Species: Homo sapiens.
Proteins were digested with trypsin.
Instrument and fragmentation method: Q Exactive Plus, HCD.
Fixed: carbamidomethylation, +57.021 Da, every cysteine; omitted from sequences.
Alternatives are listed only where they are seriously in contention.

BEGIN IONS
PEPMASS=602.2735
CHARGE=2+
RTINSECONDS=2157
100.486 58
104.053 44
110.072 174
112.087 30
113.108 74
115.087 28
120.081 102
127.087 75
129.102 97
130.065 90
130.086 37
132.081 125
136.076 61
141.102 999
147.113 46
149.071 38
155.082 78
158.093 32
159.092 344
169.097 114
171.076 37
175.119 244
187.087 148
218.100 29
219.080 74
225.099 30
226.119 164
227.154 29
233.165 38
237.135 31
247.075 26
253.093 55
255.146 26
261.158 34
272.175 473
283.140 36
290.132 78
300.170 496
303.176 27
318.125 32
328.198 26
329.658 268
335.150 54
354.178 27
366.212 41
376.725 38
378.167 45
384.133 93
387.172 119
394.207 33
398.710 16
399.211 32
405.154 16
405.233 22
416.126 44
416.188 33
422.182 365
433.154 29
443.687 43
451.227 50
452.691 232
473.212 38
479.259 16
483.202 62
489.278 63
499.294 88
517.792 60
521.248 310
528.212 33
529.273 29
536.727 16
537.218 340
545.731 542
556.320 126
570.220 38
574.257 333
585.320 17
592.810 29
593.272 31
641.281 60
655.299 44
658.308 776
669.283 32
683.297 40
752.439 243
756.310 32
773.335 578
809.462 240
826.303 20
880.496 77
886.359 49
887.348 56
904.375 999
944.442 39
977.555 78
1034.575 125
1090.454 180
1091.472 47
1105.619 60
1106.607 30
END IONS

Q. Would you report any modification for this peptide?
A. No modifications to list.

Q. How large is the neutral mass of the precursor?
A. 1202.532 Da, where the mass equals 2 times (m/z − 1.00728).

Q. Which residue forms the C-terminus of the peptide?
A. R, arginine.

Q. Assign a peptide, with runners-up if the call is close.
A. IWMDHVSCR, probability 99%

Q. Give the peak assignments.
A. y7 904.375; y5 658.308; y6 773.335; y8^2 545.731; b2 300.170; a2 272.175; y3 422.182; imm. W 159.092; y8-NH3^2 537.218; y4 521.248; y5^2 329.658; y1 175.119; y7^2 452.691; y8 1090.454; imm. H 110.072; y6^2 387.172; internal-MDH 384.133; internal-MD-CO 219.080; internal-MDHV 483.202; y5-NH3 641.281; y7-NH3 887.348; internal-DH 253.093; y2 335.150; y7-H2O 886.359; y6-H2O^2 378.167; imm. M 104.053; a5 655.299; y7-H2O^2 443.687; b5 683.297; y6-NH3 756.310; y1-NH3 158.093; y2-NH3 318.125; precursor-H2O^2 593.272; internal-HV 237.135; internal-DH-CO 225.099; imm. R-NH3 112.087; internal-WMD 433.154; internal-MD 247.075; y3-NH3 405.154; y8-H2O^2 536.727

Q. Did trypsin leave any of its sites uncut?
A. Count: 0.

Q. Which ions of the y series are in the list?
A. y1, y2, y3, y4, y5, y6, y7 and y8.

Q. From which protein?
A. Scavenger receptor cysteine-rich type 1 protein M130 (CD163, Q86VB7), residues 113 to 121.